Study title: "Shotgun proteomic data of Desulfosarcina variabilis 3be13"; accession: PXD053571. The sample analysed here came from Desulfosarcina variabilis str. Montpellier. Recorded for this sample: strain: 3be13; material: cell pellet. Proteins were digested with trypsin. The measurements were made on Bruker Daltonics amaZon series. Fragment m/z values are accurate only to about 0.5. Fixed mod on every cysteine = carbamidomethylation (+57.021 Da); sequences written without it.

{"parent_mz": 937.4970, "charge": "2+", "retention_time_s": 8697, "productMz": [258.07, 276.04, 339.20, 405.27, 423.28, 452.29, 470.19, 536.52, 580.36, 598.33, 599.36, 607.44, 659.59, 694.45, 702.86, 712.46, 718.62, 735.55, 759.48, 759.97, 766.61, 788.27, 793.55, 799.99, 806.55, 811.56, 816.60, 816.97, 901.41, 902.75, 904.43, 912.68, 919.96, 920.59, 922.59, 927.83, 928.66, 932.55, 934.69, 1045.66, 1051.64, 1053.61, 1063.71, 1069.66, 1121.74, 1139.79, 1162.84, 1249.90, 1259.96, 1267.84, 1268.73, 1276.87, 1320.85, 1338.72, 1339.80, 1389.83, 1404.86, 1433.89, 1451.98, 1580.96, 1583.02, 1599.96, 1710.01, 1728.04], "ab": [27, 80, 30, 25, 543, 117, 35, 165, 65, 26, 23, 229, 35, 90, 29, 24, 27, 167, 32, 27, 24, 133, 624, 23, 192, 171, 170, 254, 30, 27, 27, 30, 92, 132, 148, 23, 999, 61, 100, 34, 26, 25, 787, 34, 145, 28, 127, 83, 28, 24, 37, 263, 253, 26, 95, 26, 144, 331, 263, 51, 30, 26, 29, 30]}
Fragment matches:
- 339.20: b4-H2O
- 405.27: y3-H2O
- 423.28: y3
- 452.29: b5-H2O
- 536.52: y4
- 580.36: b6-H2O
- 598.33: b6
- 607.44: y5
- 694.45: b7-H2O
- 712.46: b7
- 718.62: y6-NH3
- 735.55: y6
- 759.48: y13++
- 788.27: y14++
- 793.55: b8-H2O
- 806.55: y7
- 811.56: b8
- 816.60: y15++
- 912.68: a9
- 922.59: b9-H2O
- 928.66: prec-H2O++
- 934.69: y8
- 1045.66: y9-H2O
- 1051.64: b10-NH3
- 1063.71: y9
- 1121.74: b11-H2O
- 1139.79: b11
- 1162.84: y10
- 1249.90: b12-H2O
- 1267.84: b12
- 1276.87: y11
- 1320.85: b13-H2O
- 1338.72: b13
- 1404.86: y12
- 1433.89: b14-H2O
- 1451.98: b14
- 1580.96: b15-H2O
- 1710.01: b16-H2O
Match: ELGGIQNVEQAQALFEK
Match probability: 99%
Modifications: none
Chemical formula: C82H132N22O28
Calculated mass: 1872.9581 Da
Error: +11.4 ppm
Intensity explained: 84%
Cleavages seen: 13 of 16
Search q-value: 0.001
Protein: phosphoenolpyruvate carboxykinase (GTP) (DSCO28_40230, A0A5K7ZTB4)
Precursor neutral mass: 1872.979 Da
Residues the ladder does not order: E1-L2, F15-K17